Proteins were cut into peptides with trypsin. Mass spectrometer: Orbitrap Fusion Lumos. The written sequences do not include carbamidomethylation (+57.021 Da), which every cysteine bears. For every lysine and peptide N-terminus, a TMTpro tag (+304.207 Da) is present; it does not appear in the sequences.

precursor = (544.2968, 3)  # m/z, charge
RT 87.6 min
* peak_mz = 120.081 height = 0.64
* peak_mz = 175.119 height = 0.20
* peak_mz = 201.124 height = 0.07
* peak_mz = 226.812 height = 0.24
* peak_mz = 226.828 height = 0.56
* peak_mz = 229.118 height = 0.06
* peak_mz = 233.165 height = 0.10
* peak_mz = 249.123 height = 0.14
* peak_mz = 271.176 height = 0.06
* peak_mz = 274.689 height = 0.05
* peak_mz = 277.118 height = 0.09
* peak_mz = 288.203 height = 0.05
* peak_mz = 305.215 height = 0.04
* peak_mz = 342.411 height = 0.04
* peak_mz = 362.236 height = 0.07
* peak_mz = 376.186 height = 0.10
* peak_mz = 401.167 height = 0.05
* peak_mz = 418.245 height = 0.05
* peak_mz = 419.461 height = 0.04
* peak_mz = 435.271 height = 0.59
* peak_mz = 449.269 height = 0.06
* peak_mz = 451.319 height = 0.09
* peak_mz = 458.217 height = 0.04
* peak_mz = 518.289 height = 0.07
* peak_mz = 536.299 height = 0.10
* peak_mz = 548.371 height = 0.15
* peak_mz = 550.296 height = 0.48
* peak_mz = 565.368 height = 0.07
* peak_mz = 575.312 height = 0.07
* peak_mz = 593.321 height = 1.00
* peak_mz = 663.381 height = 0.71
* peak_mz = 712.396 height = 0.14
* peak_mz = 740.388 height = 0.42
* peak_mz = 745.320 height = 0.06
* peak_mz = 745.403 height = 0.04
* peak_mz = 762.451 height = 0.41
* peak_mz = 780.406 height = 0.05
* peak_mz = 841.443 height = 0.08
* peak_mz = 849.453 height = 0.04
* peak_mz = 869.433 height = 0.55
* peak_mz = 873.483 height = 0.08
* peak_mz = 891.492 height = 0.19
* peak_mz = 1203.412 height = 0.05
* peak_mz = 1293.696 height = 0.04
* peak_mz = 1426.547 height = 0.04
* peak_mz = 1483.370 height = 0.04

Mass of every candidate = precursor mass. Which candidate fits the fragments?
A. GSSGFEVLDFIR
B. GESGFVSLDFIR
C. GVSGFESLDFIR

Best fit: A

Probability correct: 0.99
Ion assignments: b4 (593.321), y5 (663.381), imm. F (120.081), y3 (435.271), b6 (869.433), y4 (550.296), b5 (740.388), y6 (762.451), y1 (175.119), y7 (891.492), a5 (712.396), FE-CO internal (249.123), FEV internal (376.186), b3 (536.299), FE internal (277.118), y7-H2O (873.483), b4-H2O (575.312), EV-CO internal (201.124), b3-H2O (518.289), b1 (362.236), y2-NH3 (271.176), b2 (449.269), EV internal (229.118), y3-NH3 (418.245), y2 (288.203), intact tag (305.215)